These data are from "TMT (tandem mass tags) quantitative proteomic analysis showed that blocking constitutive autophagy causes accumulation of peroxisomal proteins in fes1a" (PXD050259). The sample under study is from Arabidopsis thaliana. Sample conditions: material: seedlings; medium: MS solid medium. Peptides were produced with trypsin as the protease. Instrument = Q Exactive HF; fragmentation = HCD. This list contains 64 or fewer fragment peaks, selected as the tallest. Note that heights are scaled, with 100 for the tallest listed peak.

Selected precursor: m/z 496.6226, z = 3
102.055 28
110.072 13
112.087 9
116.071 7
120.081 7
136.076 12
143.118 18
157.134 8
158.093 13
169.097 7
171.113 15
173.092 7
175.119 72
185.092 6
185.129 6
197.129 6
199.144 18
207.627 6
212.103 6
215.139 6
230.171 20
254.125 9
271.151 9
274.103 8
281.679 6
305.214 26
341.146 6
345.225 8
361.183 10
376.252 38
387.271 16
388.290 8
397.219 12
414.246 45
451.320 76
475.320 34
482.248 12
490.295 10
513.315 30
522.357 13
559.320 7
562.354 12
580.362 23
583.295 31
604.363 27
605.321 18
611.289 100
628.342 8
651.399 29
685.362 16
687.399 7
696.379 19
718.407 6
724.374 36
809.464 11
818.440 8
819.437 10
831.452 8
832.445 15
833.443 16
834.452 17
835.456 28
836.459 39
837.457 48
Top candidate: NRPNEIIAEK(tmtpro) (high)
Modified residues: a TMTpro tag on K10
Molecular formula: C58[13C]7H111N17[15N]2O20
Calculated monoisotopic mass: 1486.8428 Da
Precursor error: +2.1 ppm
Bond coverage: 7 of 9
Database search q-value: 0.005
Observed mass: 1486.846 Da
Order not fixed by the main ion series: N1-R2, P3-N4
Explained peaks: 451.320 y1; 580.362 y2; 651.399 y3; 271.151 b2; 482.248 b4; 611.289 b5; 724.374 b6; 837.457 b7; 562.354 y2-H2O; 281.679 y2-H2O^2; 254.125 b2-NH3; 583.295 a5; 696.379 a6; 809.464 a7; 341.146 internal PNE; 102.055 immonium E; 112.087 immonium R-NH3; 305.214 whole tag